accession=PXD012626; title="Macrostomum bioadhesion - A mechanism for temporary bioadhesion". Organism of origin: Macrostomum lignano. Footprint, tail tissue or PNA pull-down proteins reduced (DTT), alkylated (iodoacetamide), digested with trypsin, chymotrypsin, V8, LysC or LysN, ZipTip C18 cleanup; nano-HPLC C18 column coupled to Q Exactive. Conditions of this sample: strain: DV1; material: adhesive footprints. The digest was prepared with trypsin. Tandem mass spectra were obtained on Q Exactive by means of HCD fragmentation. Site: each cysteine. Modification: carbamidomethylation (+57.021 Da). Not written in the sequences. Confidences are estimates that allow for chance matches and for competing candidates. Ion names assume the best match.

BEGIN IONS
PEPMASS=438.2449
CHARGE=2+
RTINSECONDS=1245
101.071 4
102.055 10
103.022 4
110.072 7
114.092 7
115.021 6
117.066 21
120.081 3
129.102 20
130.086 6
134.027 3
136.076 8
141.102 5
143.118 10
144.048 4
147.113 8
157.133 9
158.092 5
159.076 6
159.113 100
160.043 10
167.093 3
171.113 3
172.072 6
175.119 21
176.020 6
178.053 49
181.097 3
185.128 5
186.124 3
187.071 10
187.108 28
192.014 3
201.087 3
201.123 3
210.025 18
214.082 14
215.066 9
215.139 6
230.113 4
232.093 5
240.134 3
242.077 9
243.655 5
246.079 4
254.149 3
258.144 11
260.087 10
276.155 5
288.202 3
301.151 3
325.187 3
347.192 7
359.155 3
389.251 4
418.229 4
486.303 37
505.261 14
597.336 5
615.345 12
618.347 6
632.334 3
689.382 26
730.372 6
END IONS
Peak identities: 147.113 is y1 +K, 276.155 is y2 +E, 347.192 is y3 +A, 418.229 is y4 +A, 505.261 is y5 +S, 618.347 is y6 +I, 689.382 is y7 +A, 187.108 is b2 +SV, 258.144 is b3 +A, 129.102 is y1-H2O, 130.086 is y1-NH3, 240.134 is b3-H2O, 159.113 is a2, 230.113 is SAA internal, 359.155 is SAAE internal, 102.055 is imm(E)
Rank 1: SVAISAAEK
Conf.: 0.99
Also possible: n/a
Mods: none; Calculated mass: 874.4760 Da; Precursor error: -0.9 ppm; Bonds covered: 7 of 8; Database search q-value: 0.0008; Measured neutral mass: 874.475 Da